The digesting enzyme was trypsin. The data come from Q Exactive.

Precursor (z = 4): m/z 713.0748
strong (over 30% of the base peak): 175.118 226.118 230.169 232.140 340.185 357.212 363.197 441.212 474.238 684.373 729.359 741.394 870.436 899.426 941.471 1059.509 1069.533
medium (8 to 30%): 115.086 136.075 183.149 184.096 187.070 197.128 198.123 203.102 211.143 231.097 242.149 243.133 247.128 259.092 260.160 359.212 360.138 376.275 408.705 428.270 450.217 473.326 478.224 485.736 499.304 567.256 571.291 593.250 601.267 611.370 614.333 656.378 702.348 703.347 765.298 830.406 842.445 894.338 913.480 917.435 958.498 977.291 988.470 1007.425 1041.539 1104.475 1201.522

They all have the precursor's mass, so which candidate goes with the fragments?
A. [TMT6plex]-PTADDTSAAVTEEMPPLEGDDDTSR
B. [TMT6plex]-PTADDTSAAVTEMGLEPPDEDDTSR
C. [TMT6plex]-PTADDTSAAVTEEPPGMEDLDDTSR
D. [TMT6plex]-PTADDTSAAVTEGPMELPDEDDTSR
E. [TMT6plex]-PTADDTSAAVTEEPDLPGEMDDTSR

Candidate A.

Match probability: 99%
Fragment annotation:
729.36: b5
230.17: whole tag
899.43: b7-H2O
363.20: y3
340.19: internal PLE
175.12: y1
1059.51: b9
614.33: b4
1104.48: y10
765.30: y7
894.34: y8
242.15: internal AAV
593.25: y5
601.27: y11++
478.22: y4
988.47: b8
1201.52: y11
1007.43: y9
360.14: internal TEE
917.44: b7
499.30: b3
428.27: b2
830.41: b6